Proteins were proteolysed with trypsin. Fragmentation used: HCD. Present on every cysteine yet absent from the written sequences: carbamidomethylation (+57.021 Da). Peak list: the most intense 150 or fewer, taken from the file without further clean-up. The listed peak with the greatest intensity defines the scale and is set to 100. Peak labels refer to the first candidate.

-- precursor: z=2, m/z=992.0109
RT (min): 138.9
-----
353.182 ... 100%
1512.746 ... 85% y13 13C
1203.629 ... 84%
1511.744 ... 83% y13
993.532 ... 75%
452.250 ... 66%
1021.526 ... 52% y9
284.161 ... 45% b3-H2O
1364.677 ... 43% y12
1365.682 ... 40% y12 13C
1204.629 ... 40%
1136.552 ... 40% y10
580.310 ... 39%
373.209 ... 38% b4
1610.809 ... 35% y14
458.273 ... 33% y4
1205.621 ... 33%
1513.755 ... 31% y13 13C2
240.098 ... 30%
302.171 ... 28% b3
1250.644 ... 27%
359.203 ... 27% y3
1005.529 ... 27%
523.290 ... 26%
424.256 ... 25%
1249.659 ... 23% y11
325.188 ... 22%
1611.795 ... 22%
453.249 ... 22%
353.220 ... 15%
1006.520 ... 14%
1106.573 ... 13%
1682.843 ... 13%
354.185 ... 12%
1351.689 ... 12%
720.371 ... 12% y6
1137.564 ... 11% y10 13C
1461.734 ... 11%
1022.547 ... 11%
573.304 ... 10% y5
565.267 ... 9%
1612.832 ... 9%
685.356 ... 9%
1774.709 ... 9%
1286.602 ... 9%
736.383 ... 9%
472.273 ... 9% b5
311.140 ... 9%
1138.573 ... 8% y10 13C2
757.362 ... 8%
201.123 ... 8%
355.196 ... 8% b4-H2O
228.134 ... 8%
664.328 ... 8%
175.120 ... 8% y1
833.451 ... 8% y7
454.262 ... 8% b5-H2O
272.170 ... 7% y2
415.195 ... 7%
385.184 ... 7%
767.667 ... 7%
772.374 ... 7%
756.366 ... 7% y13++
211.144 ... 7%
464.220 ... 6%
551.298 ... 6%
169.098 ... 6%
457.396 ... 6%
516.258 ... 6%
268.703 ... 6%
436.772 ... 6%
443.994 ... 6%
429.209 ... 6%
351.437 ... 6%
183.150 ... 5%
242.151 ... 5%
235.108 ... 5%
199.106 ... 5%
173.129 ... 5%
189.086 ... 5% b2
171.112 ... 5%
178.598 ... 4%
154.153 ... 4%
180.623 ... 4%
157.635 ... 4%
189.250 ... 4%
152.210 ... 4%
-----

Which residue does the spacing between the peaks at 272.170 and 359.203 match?
The gap equals 87.033 and corresponds to serine (S), which has a residue mass of 87.032.

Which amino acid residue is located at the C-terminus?
Arginine, written R.

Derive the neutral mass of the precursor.
That works out to 1982.007 Da: (m/z − 1.00728) × 2.

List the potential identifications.
1. TSLAVFDLDSTLFDVSPR	99%

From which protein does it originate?
HAD family hydrolase (B9G79_03825, A0A1Z3N5L1, Bdellovibrio bacteriovorus), residues 21 to 38.

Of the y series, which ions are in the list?
y1, y2, y3, y4, y5, y6, y7, y9, y10, y11, y12, y13 and y14.